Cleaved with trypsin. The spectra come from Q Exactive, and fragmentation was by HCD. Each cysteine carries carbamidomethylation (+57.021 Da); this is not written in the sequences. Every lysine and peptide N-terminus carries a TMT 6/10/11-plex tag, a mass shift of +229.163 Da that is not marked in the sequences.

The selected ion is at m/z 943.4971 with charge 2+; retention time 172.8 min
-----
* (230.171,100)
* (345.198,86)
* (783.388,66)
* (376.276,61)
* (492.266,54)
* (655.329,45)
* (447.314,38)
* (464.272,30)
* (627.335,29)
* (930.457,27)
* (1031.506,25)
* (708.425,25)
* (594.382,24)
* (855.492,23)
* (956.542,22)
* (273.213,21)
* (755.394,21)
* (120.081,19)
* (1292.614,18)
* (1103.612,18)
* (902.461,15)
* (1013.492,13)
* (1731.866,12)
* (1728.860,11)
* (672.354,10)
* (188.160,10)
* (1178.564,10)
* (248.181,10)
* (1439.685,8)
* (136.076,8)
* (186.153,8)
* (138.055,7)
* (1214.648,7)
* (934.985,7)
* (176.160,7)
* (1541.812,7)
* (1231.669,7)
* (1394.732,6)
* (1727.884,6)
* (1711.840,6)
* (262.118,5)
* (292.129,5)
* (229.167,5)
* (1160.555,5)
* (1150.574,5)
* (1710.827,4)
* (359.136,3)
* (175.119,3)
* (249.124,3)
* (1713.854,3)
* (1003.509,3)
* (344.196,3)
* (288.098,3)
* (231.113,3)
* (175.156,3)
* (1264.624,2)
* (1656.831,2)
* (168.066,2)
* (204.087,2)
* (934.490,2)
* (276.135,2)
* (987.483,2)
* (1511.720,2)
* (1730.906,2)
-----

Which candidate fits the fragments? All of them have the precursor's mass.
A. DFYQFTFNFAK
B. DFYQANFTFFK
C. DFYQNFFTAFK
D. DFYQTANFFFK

A, i.e. DFYQFTFNFAK.

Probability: 0.99
Assigned peaks: y(1) (376.276), y(2) (447.314), y(3) (594.382), y(4) (708.425), y(5) (855.492), y(6) (956.542), y(7) (1103.612), y(8) (1231.669), y(9) (1394.732), y(10) (1541.812), b(1) (345.198), b(2) (492.266), b(3) (655.329), b(4) (783.388), b(5) (930.457), b(6) (1031.506), b(7) (1178.564), b(8) (1292.614), b(9) (1439.685), y(8)-NH3 (1214.648), b(6)-H2O (1013.492), b(7)-H2O (1160.555), a(2) (464.272), a(3) (627.335), a(4) (755.394), a(5) (902.461), a(6) (1003.509), a(7) (1150.574), a(8) (1264.624), parent-H2O 2+ (934.490), parent-NH3 2+ (934.985), internal FT-H2O (231.113), internal FT (249.124), internal FN (262.118), internal QF (276.135), internal YQ (292.129), immonium F (120.081), immonium Y (136.076), intact tag (230.171)